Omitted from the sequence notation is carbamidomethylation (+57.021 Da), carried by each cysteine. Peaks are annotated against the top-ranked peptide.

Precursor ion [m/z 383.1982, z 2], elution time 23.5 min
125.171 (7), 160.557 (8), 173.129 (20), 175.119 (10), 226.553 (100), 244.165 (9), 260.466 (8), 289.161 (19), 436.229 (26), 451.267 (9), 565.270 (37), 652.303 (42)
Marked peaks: y6 = 652.303; y5 = 565.270; y4 = 436.229; a2 = 173.129; y3 = 289.161; y1 = 175.119
Best hit: LSEFGGR (prob. 0.99)
Chemical formula: C33H52N10O11; Monoisotopic mass: 764.3817 Da; Precursor mass error: +0.2 ppm; Share of listed intensity explained: 52%; Bond coverage: 5 of 6; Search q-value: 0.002; Source protein: Uncharacterized protein (SAMN02745226_00394, A0A1M7S0B1); Residues: 101-107; Taxon: Fervidobacterium gondwanense; Precursor neutral mass: 764.382 Da; Order not fixed by the main ion series: none

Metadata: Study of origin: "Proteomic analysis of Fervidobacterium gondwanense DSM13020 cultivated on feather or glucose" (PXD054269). Sample source (organism): Fervidobacterium gondwanense DSM 13020. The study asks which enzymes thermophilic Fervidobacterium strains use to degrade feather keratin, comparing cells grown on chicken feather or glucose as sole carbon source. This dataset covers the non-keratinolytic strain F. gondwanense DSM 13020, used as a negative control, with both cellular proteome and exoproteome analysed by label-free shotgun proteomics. Conditions of this sample: strain: DSM 13020; genome: CP126501. Proteolysis: trypsin. Recorded on Orbitrap Exploris 480.